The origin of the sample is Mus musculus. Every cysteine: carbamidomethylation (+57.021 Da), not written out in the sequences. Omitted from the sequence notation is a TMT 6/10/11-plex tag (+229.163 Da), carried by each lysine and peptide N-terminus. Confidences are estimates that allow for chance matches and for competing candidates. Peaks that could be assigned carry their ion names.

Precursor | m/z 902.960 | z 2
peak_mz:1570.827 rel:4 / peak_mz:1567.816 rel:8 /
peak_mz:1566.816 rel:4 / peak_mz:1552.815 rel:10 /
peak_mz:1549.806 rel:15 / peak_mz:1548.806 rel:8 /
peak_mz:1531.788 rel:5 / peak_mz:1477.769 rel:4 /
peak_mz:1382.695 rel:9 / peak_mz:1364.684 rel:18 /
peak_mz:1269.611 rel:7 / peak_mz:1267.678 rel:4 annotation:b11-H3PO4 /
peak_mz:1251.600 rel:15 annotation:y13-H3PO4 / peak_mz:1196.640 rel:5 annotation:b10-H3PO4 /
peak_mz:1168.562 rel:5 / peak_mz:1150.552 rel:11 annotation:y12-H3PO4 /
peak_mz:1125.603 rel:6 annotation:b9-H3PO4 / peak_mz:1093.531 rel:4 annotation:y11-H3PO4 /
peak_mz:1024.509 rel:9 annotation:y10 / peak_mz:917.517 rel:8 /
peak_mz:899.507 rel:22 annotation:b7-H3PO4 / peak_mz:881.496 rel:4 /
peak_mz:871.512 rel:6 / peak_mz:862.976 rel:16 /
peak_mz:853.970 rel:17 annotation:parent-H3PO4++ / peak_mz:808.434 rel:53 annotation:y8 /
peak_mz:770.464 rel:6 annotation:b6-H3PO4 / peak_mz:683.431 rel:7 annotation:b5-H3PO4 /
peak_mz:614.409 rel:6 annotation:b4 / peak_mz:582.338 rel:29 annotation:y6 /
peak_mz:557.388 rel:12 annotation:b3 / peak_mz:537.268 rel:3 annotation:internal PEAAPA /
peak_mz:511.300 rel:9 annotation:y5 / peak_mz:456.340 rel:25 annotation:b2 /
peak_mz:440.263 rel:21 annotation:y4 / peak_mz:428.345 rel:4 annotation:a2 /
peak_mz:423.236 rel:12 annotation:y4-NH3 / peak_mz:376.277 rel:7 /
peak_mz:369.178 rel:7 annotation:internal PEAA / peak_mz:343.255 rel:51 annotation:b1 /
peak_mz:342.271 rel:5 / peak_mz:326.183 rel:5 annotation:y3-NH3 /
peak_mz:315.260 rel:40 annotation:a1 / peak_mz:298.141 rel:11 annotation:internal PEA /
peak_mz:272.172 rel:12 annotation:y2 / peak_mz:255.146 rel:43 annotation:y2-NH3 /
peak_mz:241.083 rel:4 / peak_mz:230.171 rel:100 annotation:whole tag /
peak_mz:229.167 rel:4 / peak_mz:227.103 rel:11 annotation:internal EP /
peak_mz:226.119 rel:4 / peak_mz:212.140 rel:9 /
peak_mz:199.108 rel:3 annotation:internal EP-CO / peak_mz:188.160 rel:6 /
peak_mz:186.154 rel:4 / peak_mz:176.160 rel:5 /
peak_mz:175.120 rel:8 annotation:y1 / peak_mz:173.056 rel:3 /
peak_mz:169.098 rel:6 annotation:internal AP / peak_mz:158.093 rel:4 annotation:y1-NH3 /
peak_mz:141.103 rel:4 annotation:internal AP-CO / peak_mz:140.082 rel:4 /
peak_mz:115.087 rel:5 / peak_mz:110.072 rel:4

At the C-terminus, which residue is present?
Arginine, written R.

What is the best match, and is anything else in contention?
- ILTGS(+79.97)SEPEAAPAPR	strong, 95%